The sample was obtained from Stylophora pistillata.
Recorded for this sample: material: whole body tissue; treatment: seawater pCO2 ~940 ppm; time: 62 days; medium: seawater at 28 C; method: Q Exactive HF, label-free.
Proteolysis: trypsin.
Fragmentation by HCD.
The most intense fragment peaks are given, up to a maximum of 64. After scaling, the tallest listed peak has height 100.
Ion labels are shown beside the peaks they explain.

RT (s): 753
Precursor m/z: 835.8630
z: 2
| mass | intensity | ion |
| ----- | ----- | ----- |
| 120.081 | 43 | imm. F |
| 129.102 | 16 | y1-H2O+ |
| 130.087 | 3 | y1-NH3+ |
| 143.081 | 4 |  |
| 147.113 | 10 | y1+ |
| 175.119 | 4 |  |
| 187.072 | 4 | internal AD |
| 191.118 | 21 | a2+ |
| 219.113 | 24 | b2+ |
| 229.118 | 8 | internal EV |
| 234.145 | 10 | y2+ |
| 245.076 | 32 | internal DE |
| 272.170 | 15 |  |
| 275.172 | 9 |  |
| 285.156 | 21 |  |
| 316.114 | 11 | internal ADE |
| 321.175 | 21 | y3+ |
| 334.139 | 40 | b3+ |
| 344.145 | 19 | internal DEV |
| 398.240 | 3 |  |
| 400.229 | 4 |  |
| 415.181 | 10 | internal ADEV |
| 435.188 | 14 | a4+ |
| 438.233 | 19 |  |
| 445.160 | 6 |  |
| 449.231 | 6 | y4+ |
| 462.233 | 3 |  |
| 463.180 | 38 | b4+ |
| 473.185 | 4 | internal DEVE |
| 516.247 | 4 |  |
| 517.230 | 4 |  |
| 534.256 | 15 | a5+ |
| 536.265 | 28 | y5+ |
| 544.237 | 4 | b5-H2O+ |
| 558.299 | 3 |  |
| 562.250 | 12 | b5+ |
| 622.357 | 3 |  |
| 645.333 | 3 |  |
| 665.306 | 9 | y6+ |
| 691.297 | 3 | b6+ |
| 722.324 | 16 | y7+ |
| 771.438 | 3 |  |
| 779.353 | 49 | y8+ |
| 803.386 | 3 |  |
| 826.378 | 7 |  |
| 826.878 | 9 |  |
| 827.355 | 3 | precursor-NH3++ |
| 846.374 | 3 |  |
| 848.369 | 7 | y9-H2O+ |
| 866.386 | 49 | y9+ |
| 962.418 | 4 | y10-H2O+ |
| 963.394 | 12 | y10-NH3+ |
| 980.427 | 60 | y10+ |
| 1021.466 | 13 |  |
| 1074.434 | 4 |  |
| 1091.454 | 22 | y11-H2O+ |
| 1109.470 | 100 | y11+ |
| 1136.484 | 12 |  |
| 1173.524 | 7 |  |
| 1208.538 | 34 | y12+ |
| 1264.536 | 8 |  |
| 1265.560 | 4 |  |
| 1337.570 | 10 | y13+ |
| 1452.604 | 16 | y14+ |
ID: FADEVENSGGESQSSK
Posterior probability: 0.99
Alternative assignments: none close
PTMs: none
Molecular formula: C67H103N19O31
Monoisotopic mass: 1669.7067 Da
Precursor error: +2.8 ppm
Intensity explained: 81%
Bonds covered: 14 of 15
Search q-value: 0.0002
Observed mass: 1669.711 Da